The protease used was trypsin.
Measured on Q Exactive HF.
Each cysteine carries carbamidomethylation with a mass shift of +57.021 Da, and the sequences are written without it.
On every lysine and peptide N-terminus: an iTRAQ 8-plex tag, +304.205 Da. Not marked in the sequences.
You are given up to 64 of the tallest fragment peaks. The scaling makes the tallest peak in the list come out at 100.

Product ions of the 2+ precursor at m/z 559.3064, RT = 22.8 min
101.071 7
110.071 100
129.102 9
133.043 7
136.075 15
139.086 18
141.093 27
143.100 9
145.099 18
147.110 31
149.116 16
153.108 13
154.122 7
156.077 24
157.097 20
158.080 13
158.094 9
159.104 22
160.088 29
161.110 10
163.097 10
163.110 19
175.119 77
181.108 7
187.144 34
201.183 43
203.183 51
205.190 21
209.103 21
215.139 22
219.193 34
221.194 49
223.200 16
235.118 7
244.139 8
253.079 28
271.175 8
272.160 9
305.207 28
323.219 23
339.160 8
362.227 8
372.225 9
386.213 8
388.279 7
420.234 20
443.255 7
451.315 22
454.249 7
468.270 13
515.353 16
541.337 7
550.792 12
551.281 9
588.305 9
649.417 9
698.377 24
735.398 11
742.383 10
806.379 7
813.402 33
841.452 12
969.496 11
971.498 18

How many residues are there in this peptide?
It has 7 residues.

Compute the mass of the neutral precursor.
A neutral mass of 1116.598 Da follows from (m/z − 1.00728) × 2.

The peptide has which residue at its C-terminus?
Arginine (R)

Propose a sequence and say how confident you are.
DMLAHAR
Probability: 95%

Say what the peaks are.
[(110.071, "immonium H"), (158.094, "y1-NH3"), (175.119, "y1"), (420.234, "b1"), (454.249, "y4"), (550.792, "precursor-NH3++"), (551.281, "b2"), (698.377, "y6"), (735.398, "b4")]

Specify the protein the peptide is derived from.
Sphingomyelin phosphodiesterase (C7M84_010763, A0A423T323), residues 253 to 259; number of other genes with the same peptide: 1.

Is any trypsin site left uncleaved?
Zero missed sites.

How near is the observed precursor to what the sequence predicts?
Since the calculated m/z is 559.3081, the error works out to -3.1 ppm.